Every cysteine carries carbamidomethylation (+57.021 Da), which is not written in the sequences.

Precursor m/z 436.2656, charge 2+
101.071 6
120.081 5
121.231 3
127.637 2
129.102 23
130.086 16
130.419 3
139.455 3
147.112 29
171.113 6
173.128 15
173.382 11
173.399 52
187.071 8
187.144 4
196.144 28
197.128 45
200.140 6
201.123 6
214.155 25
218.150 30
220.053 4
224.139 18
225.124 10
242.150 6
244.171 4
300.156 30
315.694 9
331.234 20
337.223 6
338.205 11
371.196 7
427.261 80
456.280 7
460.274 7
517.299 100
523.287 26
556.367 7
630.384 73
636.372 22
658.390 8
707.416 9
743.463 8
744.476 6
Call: QLLGELAK
Estimated confidence: very strong, 99%
Runners-up: none found
Intensity explained: 73% | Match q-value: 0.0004 | Species: Ferrimicrobium acidiphilum | Precursor neutral mass: 870.517 Da
Interpreted peaks: 101.071 [a1] | 129.102 [y1-18] | 130.086 [y1-17] | 147.112 [y1] | 171.113 [int. LG] | 187.071 [int. GE] | 200.140 [y2-18] | 201.123 [y2-17] | 214.155 [a2] | 218.150 [y2] | 224.139 [b2-18] | 225.124 [b2-17] | 242.150 [b2] | 300.156 [int. LGE] | 315.694 [y6^2+] | 331.234 [y3] | 337.223 [b3-18] | 338.205 [b3-17] | 427.261 [parent-18^2+] | 460.274 [y4] | 517.299 [y5] | 523.287 [b5-18] | 630.384 [y6] | 636.372 [b6-18] | 707.416 [b7-18] | 743.463 [y7]

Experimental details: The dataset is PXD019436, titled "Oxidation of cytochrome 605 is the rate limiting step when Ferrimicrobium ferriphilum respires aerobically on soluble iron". Organism of origin: Ferrimicrobium acidiphilum DSM 19497. The sample: run type: fraction series; strain: DSM 19497; material: cells; fraction: basic reverse phase fraction 08. Digest: trypsin. The instrument was Orbitrap Fusion, and the fragmentation method was HCD.